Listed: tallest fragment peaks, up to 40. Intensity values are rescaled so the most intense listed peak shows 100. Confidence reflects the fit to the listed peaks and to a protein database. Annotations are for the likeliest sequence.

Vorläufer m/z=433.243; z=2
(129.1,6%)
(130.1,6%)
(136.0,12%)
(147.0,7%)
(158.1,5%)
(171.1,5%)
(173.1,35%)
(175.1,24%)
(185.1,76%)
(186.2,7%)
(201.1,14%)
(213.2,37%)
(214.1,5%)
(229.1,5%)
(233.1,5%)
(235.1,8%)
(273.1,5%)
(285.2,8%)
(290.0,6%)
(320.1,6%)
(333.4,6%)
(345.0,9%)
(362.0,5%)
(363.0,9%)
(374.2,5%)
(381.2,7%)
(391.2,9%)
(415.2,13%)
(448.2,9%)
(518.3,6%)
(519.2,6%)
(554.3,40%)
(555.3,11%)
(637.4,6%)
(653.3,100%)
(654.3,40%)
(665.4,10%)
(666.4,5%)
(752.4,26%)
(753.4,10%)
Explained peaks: 175.1 y1, 290.0 y2, 391.2 y3, 554.3 y4, 653.3 y5, 752.4 y6, 213.2 b2, 158.1 y1-NH3, 273.1 y2-NH3, 374.2 y3-NH3, 185.1 a2, 136.0 imm(Y), 555.3 y4 isotope, 654.3 y5 isotope, 753.4 y6 isotope
Rank 1: IVVYTDR, probability 0.99
Molecular formula: C39H64N10O12 | Theoretical neutral mass: 864.4705 Da | Organism: Mus musculus | Termini: one end was not made by the enzyme | Residues the ladder does not order: none

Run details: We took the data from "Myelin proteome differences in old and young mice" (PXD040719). Sample origin: Mus musculus. Sample details: strain: C57BL/6J; material: sciatic nerve myelin fraction (pooled nerves); extract: myelin isolated by sucrose gradient ultracentrifugation. Digestion enzyme: trypsin. These are HCD spectra acquired on Orbitrap Fusion Lumos. Expect fragment mass errors of up to 0.5 m/z.